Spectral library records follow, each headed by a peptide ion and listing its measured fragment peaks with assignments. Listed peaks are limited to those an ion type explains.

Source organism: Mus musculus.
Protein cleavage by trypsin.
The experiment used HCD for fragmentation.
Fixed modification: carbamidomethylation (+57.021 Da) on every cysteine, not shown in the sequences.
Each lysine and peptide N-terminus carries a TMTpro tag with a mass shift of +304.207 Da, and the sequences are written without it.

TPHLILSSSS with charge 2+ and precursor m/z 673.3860
[175.071, 8][y_2-H2O] [193.082, 7][y_2] [305.215, 7][intact tag] [406.262, 32][b_1]
[433.775, 100][b_5++] [475.321, 17][a_2] [485.304, 7][b_2-H2O] [490.317, 48][b_6++]
[524.828, 27][b_7-H2O++] [533.833, 19][b_7++] [568.344, 7][b_8-H2O++] [611.860, 9][b_9-H2O++]
[612.380, 9][a_3] [640.375, 59][b_3] [725.463, 10][a_4] [753.458, 33][b_4]
[866.543, 24][b_5]
Probability: 99%

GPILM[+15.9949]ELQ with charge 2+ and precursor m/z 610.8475
[147.076, 42][y_1] [183.149, 2][int(PI-CO)] [211.144, 3][int(PI)] [243.134, 3][y_2-NH3]
[249.090, 4][int(M[+15.9949]E-CO)] [259.075, 10][int(M[+15.9949]E-H2O)] [260.161, 15][y_2] [261.127, 9][int(LM[+15.9949])]
[277.085, 28][int(M[+15.9949]E)] [305.214, 2][intact tag] [362.236, 11][b_1] [390.169, 18][int(LM[+15.9949]E)]
[544.378, 18][a_3] [572.373, 73][b_3] [657.462, 6][a_4] [685.457, 100][b_4]
[768.494, 8][b_5-CH4SO] [832.493, 16][b_5] [897.537, 15][b_6-CH4SO] [933.540, 5][a_6]
[961.535, 42][b_6] [1010.622, 6][b_7-CH4SO] [1046.623, 4][a_7] [1074.619, 11][b_7]
Probability: 99%